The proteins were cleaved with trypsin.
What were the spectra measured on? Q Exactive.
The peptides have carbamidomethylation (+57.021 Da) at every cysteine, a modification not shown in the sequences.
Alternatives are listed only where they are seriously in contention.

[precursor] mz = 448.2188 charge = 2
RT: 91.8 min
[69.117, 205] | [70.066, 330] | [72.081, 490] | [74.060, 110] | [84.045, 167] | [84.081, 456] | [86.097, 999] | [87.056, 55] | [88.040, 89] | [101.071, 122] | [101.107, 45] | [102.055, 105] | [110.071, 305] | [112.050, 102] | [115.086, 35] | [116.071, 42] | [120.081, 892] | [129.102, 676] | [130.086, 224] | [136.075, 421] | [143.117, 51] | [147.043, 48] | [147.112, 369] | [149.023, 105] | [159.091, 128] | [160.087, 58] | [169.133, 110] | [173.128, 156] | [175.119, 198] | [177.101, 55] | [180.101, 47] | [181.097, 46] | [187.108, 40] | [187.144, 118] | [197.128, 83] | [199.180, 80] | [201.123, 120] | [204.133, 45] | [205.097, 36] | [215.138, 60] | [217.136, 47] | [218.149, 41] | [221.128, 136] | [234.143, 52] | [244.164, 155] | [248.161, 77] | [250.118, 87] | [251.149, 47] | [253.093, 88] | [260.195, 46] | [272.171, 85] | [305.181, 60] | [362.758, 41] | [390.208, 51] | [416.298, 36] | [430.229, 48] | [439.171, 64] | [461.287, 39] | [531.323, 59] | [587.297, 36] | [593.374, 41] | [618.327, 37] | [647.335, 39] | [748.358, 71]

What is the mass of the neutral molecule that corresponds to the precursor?
894.423 Da; that is (m/z − 1.00728) times 2.

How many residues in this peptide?
A total of 7 residues.

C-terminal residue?
Lysine (K).

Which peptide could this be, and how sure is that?
FGDDWKK - 0.95

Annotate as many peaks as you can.
147.112: y1; 461.287: y3; 748.358: y6; 205.097: b2; 129.102: y1-H2O; 130.086: y1-NH3; 177.101: a2; 84.081: imm(K-NH3); 88.040: imm(D); 101.107: imm(K); 120.081: imm(F); 159.091: imm(W)

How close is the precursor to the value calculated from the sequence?
With a calculated m/z of 448.2191, the error comes to -0.6 ppm.